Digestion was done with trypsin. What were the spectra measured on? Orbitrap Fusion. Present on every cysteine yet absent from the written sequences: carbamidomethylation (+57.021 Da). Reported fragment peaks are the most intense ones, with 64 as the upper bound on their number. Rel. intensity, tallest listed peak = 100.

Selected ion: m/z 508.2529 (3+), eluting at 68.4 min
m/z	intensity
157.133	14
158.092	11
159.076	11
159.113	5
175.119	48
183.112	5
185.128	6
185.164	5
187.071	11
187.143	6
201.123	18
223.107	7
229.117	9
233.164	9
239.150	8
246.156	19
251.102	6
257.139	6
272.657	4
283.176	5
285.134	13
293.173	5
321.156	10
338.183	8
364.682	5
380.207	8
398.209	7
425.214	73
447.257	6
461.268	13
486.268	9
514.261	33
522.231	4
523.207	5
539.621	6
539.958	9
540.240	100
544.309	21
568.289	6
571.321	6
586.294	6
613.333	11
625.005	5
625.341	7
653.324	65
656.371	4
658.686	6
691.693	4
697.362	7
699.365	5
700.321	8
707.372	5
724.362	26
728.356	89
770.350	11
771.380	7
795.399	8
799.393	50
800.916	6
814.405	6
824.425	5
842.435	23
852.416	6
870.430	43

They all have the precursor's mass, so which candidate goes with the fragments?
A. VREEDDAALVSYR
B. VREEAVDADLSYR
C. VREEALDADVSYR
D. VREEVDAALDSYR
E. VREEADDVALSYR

Answer: D
The counts of b and y ions that match are 4 for A, 8 for B, 4 for C, 13 for D and 5 for E.

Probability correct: 99%
Interpreted peaks: y4+ at 540.240; b6+ at 728.356; y3+ at 425.214; y5+ at 653.324; b7+ at 799.393; y1+ at 175.119; b8+ at 870.430; b4+ at 514.261; y6+ at 724.362; a8+ at 842.435; internal EV-CO at 201.123; internal AL-CO at 157.133; internal DA-CO at 159.076; b5+ at 613.333; internal DA at 187.071; y1-NH3+ at 158.092; y2-NH3+ at 321.156; internal EV at 229.117; a4+ at 486.268; y7+ at 795.399; b2-NH3+ at 239.150; y2+ at 338.183; internal SY-CO at 223.107; internal SY at 251.102; b8-H2O+ at 852.416; internal AL at 185.128; b6++ at 364.682; y4-H2O+ at 522.231